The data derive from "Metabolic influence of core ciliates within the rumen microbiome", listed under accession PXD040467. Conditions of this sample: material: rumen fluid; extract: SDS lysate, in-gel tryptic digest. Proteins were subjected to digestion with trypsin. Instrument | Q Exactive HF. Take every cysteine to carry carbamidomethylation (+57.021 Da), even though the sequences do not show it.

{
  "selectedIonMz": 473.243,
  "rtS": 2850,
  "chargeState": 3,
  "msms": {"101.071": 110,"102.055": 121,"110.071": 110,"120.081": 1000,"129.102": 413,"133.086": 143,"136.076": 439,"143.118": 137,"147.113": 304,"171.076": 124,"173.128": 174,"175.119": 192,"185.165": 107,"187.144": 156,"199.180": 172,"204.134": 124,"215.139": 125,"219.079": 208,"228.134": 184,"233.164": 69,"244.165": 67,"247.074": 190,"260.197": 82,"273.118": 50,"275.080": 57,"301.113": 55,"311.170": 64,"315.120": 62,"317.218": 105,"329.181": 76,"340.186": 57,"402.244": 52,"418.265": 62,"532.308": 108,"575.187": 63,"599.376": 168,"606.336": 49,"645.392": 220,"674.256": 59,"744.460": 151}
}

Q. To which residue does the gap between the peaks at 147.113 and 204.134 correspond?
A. The gap amounts to 57.021; the matching residue is glycine (G) at residue mass 57.021.

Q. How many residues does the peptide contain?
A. The peptide has 14 residues.

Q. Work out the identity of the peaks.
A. 129.102 (y1-H2O); 147.113 (y1); 645.392 (y6); 744.460 (y7); 204.134 (y2); 532.308 (y5); 317.218 (y3); 329.181 (internal-INT); 311.170 (internal-INT-H2O); 575.187 (b6); 418.265 (y4); 674.256 (b7); 301.113 (b4); 273.118 (a4)

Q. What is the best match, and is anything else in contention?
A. {"N[Deamidated]GGACNVVINTLGK": 0.95}

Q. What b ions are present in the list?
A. b4, b6 and b7.

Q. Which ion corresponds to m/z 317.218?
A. For m/z 317.218, the assignment is y3: the last 3 residues (LGK), charge 1+.

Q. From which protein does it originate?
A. Polymeric immunoglobulin receptor (PIGR, P81265), residues 275 to 288.

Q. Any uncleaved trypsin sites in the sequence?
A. The peptide contains none.